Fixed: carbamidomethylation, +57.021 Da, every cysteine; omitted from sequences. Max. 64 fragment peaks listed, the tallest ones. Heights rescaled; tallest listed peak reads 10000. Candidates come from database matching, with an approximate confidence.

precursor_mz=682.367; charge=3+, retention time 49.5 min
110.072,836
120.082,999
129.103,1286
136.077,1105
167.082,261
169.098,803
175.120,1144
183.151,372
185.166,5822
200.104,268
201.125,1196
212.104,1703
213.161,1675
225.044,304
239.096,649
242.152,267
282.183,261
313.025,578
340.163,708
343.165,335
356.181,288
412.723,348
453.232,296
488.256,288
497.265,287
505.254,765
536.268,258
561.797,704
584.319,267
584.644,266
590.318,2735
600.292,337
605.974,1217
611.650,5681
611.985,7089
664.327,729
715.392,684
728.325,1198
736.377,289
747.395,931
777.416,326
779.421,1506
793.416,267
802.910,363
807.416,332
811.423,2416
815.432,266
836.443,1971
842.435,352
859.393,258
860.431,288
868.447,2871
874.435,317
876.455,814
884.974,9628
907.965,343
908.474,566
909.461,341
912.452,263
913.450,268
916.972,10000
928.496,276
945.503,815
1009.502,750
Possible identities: {"VIPNQQSRLPALQM[+15.9949]FMR": 0.95}
Modified residues: oxidation on M14; Chemical formula: C89H149N27O24S2; Monoisotopic mass: 2044.0710 Da; Share of listed intensity explained: 76%; Bond coverage: 10 of 16; From protein: 55 kDa erythrocyte membrane protein (MPP1, Q00013); Protein's organism: Homo sapiens; Neutral mass: 2044.079 Da; Residues whose order the peaks leave open: V1-I2, Q6-R8, A11-L12, Q13-M14, F15-M16
Peaks accounted for:
110.072,836 [unknown]
120.082,999 [Imm-F]
129.103,1286 [unknown]
136.077,1105 [unknown]
167.082,261 [unknown]
169.098,803 [unknown]
175.120,1144 [y(1)]
183.151,372 [unknown]
185.166,5822 [a(2)]
200.104,268 [unknown]
201.125,1196 [unknown]
212.104,1703 [unknown]
213.161,1675 [b(2)]
225.044,304 [unknown]
239.096,649 [unknown]
242.152,267 [unknown]
282.183,261 [internal LPA]
313.025,578 [unknown]
340.163,708 [internal PNQ]
343.165,335 [unknown]
356.181,288 [unknown]
412.723,348 [unknown]
453.232,296 [y(3)]
488.256,288 [unknown]
497.265,287 [unknown]
505.254,765 [y(8)++]
536.268,258 [y(4)-CH4SO]
561.797,704 [y(9)++]
584.319,267 [unknown]
584.644,266 [unknown]
590.318,2735 [unknown]
600.292,337 [unknown]
605.974,1217 [unknown]
611.650,5681 [y(15)+++]
611.985,7089 [y(15)+++ 13C]
664.327,729 [y(5)-CH4SO]
715.392,684 [y(12)-CH4SO++]
728.325,1198 [y(5)]
736.377,289 [unknown]
747.395,931 [y(12)++]
777.416,326 [y(6)-CH4SO]
779.421,1506 [y(13)-CH4SO++]
793.416,267 [unknown]
802.910,363 [y(13)-NH3++]
807.416,332 [unknown]
811.423,2416 [y(13)++]
815.432,266 [unknown]
836.443,1971 [y(14)-CH4SO++]
842.435,352 [unknown]
859.393,258 [unknown]
860.431,288 [unknown]
868.447,2871 [y(14)++]
874.435,317 [unknown]
876.455,814 [unknown]
884.974,9628 [y(15)-CH4SO++]
907.965,343 [y(15)-H2O++]
908.474,566 [y(15)-H2O++ 13C]
909.461,341 [unknown]
912.452,263 [y(7)]
913.450,268 [y(7) 13C]
916.972,10000 [y(15)++]
928.496,276 [unknown]
945.503,815 [y(8)-CH4SO]
1009.502,750 [y(8)]

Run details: Origin (species): Homo sapiens. Proteolytic enzyme: trypsin. Fragmentation: HCD.